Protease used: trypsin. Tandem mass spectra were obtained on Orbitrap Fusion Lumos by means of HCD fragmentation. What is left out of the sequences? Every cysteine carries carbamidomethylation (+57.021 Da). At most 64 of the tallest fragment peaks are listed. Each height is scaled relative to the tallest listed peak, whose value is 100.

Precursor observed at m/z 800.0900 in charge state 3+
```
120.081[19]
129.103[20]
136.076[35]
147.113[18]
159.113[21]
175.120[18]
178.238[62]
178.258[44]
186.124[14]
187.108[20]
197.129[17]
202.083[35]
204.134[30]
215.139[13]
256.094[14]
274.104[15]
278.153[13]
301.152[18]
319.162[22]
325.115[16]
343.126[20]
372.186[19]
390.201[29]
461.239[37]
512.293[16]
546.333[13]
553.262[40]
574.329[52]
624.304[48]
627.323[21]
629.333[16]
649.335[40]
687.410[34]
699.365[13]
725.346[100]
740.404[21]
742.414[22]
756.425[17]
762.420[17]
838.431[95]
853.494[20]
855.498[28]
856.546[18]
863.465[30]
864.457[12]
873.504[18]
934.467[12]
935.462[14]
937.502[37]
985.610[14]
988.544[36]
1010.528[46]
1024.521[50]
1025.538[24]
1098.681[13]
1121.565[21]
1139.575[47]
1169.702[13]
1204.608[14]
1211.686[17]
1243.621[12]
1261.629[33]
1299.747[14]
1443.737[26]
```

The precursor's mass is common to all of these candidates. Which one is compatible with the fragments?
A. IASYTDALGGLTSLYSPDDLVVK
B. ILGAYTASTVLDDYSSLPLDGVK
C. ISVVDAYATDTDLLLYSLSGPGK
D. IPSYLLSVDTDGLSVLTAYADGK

Candidate D, IPSYLLSVDTDGLSVLTAYADGK. The b and y ion matches total 1 for A, 1 for B, 3 for C and 17 for D.

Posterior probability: 90%
Ions assigned: 725.346 is y7, 838.431 is y8, 574.329 is b5, 1024.521 is y10, 624.304 is y6, 553.262 is y5, 937.502 is y9, 461.239 is b4, 988.544 is b9, 136.076 is immonium Y, 687.410 is b6, 1261.629 is b12, 204.134 is y2, 390.201 is y4, 855.498 is b8-H2O, 1443.737 is b14-H2O, 319.162 is y3, 187.108 is y2-NH3, 129.103 is y1-H2O, 372.186 is y4-H2O, 873.504 is b8, 147.113 is y1, 301.152 is y3-H2O, 756.425 is b7-H2O, 197.129 is int. LT-H2O, 274.104 is int. TDG, 1204.608 is b11, 256.094 is int. TDG-H2O, 186.124 is y2-H2O, 546.333 is a5, 215.139 is int. LT, 1243.621 is b12-H2O